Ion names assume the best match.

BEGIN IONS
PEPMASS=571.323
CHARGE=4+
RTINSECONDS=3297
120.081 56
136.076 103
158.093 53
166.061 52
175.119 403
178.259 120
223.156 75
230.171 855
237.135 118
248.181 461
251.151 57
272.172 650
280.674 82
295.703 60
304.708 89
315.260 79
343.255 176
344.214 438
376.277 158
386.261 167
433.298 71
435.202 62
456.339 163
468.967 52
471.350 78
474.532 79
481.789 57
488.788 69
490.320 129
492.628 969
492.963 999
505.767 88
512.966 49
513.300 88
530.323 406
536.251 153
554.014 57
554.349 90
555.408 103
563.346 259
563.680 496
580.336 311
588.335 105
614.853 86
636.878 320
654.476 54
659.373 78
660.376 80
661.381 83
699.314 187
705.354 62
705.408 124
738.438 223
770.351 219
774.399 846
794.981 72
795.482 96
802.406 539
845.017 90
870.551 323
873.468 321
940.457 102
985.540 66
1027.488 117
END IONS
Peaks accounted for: 175.119 [y1 +R], 705.354 [y6], 802.406 [y7 +P], 580.336 [y8(2+) +K[TMT6plex]], 636.878 [y9(2+) +L], 705.408 [y10(2+) +H], 344.214 [b1 +[TMT6plex]-N], 588.335 [b3 +PF], 659.373 [b4 +A], 774.399 [b5 +D], 873.468 [b6 +V], 505.767 [b7(2+) +H], 158.093 [y1-NH3], 120.081 [immonium F], 230.171 [whole tag]
Possible identities:
1. [TMT6plex]-NPFADVHLK[TMT6plex]PTVTNDR (prob. 99%)
Modifications: a TMT 6/10/11-plex tag on the N-terminus and a TMT 6/10/11-plex tag on K9
Chemical formula: C96[13C]8H166N26[15N]2O29
Calculated monoisotopic mass: 2281.2585 Da
Share of listed intensity explained: 35%
Bonds covered: 10 of 15
Order not fixed by the main ion series: P2-F3, T11-D15

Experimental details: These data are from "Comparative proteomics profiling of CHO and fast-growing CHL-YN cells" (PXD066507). The sample is from Cricetulus griseus. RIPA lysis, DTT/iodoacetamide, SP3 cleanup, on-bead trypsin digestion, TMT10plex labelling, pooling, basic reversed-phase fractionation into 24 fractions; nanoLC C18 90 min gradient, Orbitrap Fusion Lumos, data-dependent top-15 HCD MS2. Conditions of this sample: tmt channels: CHO-K1-IgG cells, CHL-YN-IgG cells, lung tissue (triplicates); fraction: 24. Protease used: trypsin. Instrument: Orbitrap Fusion Lumos, HCD.